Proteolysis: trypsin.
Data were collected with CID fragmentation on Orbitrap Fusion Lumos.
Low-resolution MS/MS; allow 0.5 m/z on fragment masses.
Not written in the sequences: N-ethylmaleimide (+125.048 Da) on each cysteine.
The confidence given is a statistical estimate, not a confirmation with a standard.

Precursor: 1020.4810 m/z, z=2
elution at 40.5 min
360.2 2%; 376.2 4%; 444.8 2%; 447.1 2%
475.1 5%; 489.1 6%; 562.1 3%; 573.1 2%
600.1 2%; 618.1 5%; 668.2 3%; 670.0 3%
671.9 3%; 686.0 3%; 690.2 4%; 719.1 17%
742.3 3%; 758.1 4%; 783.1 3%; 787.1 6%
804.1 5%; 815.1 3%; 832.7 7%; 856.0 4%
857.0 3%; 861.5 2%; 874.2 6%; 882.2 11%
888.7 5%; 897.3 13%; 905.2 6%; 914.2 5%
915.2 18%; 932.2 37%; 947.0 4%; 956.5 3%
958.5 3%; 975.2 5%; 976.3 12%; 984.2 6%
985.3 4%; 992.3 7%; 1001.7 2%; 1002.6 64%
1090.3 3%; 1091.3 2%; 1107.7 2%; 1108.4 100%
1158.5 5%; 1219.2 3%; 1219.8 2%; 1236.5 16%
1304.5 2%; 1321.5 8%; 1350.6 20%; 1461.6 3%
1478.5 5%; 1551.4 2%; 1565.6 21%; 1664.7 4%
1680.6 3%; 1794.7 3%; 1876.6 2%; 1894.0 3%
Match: FVEVSQNQPEYTEENVK (prob. 99%)
Modifications: none
Elemental formula: C89H134N22O33
Precursor error: -0.4 ppm
Share of listed intensity explained: 66%
Order not fixed by the main ion series: P9-E10, V16-K17
Fragment assignments:
360.2  y3
489.1  y4
618.1  y5
719.1  y6
882.2  y7
1108.4  y9
1236.5  y10
1350.6  y11
1478.5  y12
1565.6  y13
1664.7  y14
897.3  y15 2+
947.0  y16 2+
376.2  b3
475.1  b4
562.1  b5
690.2  b6
804.1  b7
932.2  b8
1158.5  b10
1321.5  b11
1551.4  b13
1680.6  b14
1794.7  b15
600.1  y5-H2O
1090.3  y9-H2O
1461.6  y12-NH3
787.1  b7-NH3
914.2  b8-H2O
915.2  b8-NH3
1304.5  b11-NH3
1876.6  b16-NH3
447.1  a4